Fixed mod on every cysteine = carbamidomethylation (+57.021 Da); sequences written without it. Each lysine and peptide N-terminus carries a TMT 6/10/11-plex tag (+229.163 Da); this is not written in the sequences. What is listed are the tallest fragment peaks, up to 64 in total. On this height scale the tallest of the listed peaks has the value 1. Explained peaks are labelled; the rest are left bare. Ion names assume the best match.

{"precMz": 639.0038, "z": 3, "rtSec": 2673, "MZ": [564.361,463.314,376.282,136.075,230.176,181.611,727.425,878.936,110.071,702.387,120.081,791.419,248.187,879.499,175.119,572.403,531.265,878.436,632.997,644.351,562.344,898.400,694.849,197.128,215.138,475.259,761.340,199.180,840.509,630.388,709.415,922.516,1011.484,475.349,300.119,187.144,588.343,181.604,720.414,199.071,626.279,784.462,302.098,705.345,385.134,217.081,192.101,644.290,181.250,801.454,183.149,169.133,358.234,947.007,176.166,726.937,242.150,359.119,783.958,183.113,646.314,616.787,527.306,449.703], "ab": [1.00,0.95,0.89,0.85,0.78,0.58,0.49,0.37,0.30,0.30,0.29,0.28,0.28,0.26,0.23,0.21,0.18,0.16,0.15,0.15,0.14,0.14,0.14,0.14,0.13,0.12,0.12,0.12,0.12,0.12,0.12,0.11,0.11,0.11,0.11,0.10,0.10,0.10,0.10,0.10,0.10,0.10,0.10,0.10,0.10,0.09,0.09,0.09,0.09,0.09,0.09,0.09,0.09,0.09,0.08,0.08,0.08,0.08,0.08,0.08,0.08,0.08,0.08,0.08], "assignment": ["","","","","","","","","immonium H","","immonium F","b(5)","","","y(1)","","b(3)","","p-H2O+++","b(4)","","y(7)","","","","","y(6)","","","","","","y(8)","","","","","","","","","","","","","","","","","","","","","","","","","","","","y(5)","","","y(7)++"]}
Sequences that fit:
1. DGEIFLLHDDNLER 0.99
PTMs: only the fixed ones
Calculated monoisotopic mass: 1913.9686 Da
Mass error: +10.9 ppm
Explained intensity: 16%
Bond coverage: 8 of 13
Order not shown by the fragments: D1-E3, D10-E13

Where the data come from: Species of origin: Escherichia coli. Sample conditions: strain: DH5-alpha; material: cell lysate digest; medium: LB broth. The digesting enzyme was trypsin. MS/MS on Orbitrap Fusion, fragmentation by HCD.